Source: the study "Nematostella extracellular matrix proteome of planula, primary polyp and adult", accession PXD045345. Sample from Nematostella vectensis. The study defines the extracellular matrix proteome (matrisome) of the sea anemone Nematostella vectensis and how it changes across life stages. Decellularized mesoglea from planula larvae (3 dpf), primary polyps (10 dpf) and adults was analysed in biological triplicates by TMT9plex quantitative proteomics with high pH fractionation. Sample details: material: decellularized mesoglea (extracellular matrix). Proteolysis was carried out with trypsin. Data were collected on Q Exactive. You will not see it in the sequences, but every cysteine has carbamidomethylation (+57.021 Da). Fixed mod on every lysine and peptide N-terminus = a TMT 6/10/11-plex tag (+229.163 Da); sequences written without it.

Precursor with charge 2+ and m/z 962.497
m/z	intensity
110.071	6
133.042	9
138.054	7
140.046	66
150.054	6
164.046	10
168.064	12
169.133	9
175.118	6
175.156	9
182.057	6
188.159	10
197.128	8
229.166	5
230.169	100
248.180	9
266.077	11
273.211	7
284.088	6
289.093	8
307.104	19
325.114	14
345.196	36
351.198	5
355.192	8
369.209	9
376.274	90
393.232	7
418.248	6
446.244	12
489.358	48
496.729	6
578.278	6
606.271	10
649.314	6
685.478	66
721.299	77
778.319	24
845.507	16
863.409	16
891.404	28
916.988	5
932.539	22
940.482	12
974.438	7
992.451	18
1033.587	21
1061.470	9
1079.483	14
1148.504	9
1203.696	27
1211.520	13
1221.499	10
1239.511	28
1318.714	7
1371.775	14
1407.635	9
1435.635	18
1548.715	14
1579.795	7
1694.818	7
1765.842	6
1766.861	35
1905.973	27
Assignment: DTCDGLTSCPVIK - confident, 99%
Modified residues: only the fixed ones | Calculated mass: 1922.9847 Da | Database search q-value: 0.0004 | Protein match: F5/8 type C domain-containing protein (NEMVEDRAFT_v1g243632, A7S8T3) | Species: Nematostella vectensis | Observed mass: 1922.979 Da | Order taken from the database: P10-V11
Peak assignments: 376.274 -> y1, 489.358 -> y2, 685.478 -> y4, 845.507 -> y5, 932.539 -> y6, 1033.587 -> y7, 1203.696 -> y9, 1318.714 -> y10, 1579.795 -> y12, 345.196 -> b1, 446.244 -> b2, 606.271 -> b3, 721.299 -> b4, 778.319 -> b5, 891.404 -> b6, 992.451 -> b7, 1079.483 -> b8, 1239.511 -> b9, 1435.635 -> b11, 1548.715 -> b12, 974.438 -> b7-H2O, 1061.470 -> b8-H2O, 1221.499 -> b9-H2O, 418.248 -> a2, 578.278 -> a3, 863.409 -> a6, 1211.520 -> a9, 1407.635 -> a11, 169.133 -> PV-CO internal, 197.128 -> PV internal, 133.042 -> imm(C(cam)), 230.169 -> whole tag